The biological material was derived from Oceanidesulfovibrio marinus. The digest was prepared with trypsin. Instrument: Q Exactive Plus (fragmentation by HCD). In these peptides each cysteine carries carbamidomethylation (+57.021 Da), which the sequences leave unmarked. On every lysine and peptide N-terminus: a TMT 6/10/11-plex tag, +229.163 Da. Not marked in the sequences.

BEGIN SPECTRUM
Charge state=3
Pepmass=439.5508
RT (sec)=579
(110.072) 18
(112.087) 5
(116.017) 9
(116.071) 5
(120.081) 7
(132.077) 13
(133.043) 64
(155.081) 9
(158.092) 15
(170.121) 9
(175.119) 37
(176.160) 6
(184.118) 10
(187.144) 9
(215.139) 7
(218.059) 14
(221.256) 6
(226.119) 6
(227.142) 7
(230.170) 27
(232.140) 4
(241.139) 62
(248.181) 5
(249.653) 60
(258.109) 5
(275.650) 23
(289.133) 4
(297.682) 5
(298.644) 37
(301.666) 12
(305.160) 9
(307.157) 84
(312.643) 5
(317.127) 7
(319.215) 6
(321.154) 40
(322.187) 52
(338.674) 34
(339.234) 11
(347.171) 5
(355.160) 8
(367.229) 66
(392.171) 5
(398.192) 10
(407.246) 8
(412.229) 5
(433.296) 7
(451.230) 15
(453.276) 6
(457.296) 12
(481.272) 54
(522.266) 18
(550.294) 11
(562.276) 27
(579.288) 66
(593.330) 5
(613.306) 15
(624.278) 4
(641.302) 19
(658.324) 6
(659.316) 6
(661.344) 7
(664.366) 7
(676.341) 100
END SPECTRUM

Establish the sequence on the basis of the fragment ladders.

With m/z 439.5508 and charge 3+, the precursor has a neutral mass of 1315.631 Da.

The y-ion series, read from the C-terminus, with a start of 19.018 (water plus a proton):
y1 175.119: +156.101 = R
y2 322.187: +147.068 = F
y3 451.230: +129.043 = E
y4 522.266: +71.036 = A
y5 579.288: +57.022 = G
y6 676.341: +97.053 = P
Whole peptide (MH+) minus the last y ion: 640.30 = residues left unassigned

b ladder, read from the N-terminal end, beginning with a proton (1.007):
b1 367.229: +366.222 = H with the terminal +229.16
b2 481.272: +114.043 = N
b3 641.302: +160.030 = C(+57.02)

The peptide assignment is HNCPGAEFR, for which the calculated mass is 1315.629 Da.

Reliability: 99%
Interpreted peaks:
- 676.341: y6
- 367.229: b1
- 579.288: y5
- 133.043: C(cam) immonium
- 241.139: b2++
- 481.272: b2
- 322.187: y2
- 321.154: b3++
- 175.119: y1
- 338.674: y6++
- 230.170: whole tag
- 641.302: b3
- 522.266: y4
- 110.072: H immonium
- 451.230: y3
- 158.092: y1-NH3
- 613.306: a3
- 339.234: a1
- 398.192: b5++
- 184.118: b1++
- 305.160: y2-NH3
- 155.081: internal-PG
- 355.160: internal-PGAE
- 120.081: F immonium
- 453.276: a2
- 659.316: y6-NH3
- 658.324: y6-H2O
- 226.119: y3++
- 312.643: b3-NH3++
- 258.109: internal-GAE
- 112.087: R-NH3 immonium
- 624.278: b3-NH3